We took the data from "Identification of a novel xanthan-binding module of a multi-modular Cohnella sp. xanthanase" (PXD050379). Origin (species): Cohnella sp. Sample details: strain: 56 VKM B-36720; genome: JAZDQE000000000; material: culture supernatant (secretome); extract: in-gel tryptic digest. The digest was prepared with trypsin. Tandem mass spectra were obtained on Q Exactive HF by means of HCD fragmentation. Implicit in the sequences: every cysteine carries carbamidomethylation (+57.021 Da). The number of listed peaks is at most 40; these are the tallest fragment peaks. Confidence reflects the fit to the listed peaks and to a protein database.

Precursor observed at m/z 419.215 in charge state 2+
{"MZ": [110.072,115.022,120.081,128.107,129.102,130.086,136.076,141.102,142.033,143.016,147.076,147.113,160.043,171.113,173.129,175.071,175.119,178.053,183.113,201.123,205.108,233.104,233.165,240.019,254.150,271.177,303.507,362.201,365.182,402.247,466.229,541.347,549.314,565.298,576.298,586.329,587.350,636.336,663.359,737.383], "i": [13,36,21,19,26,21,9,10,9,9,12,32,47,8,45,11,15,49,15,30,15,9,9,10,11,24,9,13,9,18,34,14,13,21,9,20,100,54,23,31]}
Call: SSNFNLR, probable
Mods: none
Molecular formula: C35H56N12O12
Share of listed intensity explained: 16%
Order not shown by the fragments: N5-L6
Matched peaks: 120.081 (imm. F); 147.076 (a2); 175.071 (b2); 175.119 (y1); 271.177 (y2-NH3); 402.247 (y3); 549.314 (y4); 663.359 (y5)